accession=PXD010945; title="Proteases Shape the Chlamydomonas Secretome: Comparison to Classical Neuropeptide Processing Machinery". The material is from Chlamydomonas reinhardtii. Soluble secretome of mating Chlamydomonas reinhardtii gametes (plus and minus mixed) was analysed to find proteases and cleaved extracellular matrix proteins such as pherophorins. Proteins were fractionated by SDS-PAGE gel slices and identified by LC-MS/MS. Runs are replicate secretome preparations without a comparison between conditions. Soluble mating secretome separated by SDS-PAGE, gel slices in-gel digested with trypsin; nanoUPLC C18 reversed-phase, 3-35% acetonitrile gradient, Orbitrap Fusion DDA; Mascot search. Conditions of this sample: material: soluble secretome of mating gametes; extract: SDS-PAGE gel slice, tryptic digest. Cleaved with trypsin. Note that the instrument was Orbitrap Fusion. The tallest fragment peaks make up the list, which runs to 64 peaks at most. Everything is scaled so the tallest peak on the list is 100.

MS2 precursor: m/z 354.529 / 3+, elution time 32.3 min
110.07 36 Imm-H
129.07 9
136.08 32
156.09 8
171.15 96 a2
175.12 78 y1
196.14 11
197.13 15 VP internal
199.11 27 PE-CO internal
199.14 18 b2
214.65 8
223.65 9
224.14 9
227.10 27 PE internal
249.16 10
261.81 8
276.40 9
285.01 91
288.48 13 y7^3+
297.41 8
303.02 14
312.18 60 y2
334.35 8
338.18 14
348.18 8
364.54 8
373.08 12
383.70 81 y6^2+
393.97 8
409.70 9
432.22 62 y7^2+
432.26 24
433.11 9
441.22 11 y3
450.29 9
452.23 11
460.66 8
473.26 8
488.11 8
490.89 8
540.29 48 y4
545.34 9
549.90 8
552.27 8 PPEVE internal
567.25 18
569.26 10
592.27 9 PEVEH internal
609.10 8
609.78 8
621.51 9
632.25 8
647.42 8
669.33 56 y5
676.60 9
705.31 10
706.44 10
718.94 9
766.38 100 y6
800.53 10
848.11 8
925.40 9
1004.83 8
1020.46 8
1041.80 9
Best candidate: VVPPEVEHR, 99%
Molecular formula: C47H76N14O14; Calculated monoisotopic mass: 1060.5665 Da; Intensity explained: 57%; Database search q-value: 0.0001; From protein: 1-deoxy-D-xylulose-5-phosphate reductoisomerase (CHLRE_12g546050v5, A0A2K3D6J2); Neutral mass: 1060.565 Da